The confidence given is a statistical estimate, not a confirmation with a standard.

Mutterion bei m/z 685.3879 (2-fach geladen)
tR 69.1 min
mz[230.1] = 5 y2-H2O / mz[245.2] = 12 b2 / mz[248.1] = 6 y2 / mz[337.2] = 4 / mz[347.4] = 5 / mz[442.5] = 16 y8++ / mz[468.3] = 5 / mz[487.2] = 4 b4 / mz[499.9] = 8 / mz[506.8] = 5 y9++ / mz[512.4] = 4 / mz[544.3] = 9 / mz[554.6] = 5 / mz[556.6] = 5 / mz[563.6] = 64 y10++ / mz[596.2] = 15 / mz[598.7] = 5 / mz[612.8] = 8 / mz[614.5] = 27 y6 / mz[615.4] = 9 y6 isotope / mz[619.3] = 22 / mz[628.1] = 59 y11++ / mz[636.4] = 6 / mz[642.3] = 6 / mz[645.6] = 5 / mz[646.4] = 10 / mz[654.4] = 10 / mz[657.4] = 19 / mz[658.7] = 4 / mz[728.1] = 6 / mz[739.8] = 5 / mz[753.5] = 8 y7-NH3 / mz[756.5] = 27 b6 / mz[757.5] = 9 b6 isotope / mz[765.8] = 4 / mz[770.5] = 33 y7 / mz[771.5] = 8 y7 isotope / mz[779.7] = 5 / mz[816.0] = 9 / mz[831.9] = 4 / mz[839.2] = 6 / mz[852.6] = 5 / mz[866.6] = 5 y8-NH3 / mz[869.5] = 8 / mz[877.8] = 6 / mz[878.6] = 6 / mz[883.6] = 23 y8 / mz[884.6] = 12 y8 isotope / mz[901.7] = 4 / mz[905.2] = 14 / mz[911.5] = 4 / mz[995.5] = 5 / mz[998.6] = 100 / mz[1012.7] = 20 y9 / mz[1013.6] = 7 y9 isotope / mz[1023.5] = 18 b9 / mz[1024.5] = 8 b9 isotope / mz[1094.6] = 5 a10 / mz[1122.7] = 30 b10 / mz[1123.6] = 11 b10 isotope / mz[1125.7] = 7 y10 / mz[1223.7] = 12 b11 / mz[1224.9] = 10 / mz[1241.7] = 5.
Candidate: DEIEIRPGIVTK
Certainty: secure
Formula: C60H104N16O20
Precursor mass error: -0.0 ppm
Backbone bonds with an ion: 9 of 11
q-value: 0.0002
Organism: Schizosaccharomyces pombe

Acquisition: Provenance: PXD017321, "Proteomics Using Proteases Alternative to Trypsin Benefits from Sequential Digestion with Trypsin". This one is from Schizosaccharomyces pombe OY26. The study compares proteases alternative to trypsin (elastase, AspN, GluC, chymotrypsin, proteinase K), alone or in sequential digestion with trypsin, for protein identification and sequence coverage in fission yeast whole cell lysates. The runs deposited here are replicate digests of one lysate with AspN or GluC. Recorded for this sample: strain: oy26; material: whole cell lysate; extract: in-gel digest with AspN. The peptides come from proteins digested with Asp-N. For these measurements the instrument was LTQ Orbitrap Elite and fragmentation was done by CID. Fragment masses are of low resolution, good to about 0.5 m/z.